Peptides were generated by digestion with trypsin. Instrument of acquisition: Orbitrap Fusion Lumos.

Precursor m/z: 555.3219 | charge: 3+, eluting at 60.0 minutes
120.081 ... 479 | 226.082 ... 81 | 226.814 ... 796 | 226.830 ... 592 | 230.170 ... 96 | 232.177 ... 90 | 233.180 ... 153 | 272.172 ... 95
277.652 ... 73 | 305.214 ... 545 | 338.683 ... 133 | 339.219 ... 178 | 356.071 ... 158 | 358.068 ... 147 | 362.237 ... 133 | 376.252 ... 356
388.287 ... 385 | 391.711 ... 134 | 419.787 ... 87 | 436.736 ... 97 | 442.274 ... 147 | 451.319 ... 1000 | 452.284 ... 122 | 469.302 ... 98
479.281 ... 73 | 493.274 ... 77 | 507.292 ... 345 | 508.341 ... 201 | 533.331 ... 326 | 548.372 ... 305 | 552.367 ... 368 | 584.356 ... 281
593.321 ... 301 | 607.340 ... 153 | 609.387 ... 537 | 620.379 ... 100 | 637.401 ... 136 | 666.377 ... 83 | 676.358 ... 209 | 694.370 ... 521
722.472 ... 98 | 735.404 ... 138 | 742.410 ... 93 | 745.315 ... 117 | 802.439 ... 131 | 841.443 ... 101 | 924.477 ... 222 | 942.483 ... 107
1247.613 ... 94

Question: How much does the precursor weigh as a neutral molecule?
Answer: A neutral mass of 1662.944 Da follows from (m/z − 1.00728) × 3.

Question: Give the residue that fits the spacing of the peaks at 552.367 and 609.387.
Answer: Peak-to-peak difference 57.020; matches glycine (G), residue mass 57.021.

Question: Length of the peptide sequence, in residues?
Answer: Residues: 10.

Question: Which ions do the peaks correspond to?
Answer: y(1) +K(tmtpro) at 451.319, y(2) +T at 552.367, y(3) +G at 609.387, y(4) +L at 722.472, b(2) +(tmtpro)-SS at 479.281, b(3) +N at 593.321, b(4) +T at 694.370, b(5) +F at 841.443, b(6) +T at 942.483, b(4)-H2O at 676.358, b(6)-H2O at 924.477, a(4) at 666.377, immonium F at 120.081, intact tag at 305.214

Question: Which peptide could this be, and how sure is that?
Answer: (tmtpro)-SSNTFTLGTK(tmtpro)
Reliability: 99%
Lower-ranked matches: none

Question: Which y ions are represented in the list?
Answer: y1, y2, y3 and y4.

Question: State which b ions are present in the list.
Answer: b2, b3, b4, b5 and b6.

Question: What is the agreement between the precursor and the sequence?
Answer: Calculated m/z: 555.3219; error: +0.1 ppm.